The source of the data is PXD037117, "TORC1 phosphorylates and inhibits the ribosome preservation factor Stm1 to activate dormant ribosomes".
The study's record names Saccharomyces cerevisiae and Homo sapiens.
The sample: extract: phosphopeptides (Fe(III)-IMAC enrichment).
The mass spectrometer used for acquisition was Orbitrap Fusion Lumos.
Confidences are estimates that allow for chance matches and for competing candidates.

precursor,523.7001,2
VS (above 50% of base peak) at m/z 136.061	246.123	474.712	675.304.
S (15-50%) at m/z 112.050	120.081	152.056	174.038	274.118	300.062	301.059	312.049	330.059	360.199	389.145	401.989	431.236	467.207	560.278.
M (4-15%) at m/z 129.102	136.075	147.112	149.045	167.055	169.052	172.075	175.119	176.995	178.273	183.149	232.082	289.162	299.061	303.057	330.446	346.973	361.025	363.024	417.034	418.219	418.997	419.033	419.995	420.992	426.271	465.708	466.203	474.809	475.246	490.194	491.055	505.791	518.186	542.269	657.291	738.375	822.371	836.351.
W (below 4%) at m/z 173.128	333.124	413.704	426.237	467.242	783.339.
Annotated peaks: 675.304 (y6) | 474.712 (p-H3PO4++) | 431.236 (y4) | 560.278 (y5) | 389.145 (b4-H3PO4) | 360.199 (y3) | 274.118 (b3-H3PO4) | 120.081 (Imm-F) | 542.269 (y5-H2O) | 175.119 (y1) | 289.162 (y2) | 822.371 (y7) | 657.291 (y6-H2O) | 518.186 (b5-H3PO4)
Peptide call: GS[+79.9663]FDEAANR
Confidence: very high
Modifications: phosphorylation on S2
Formula: C39H60N13O19P
Monoisotopic mass: 1045.3866 Da
Precursor neutral mass: 1045.386 Da
Stretches of unproven order: G1-S2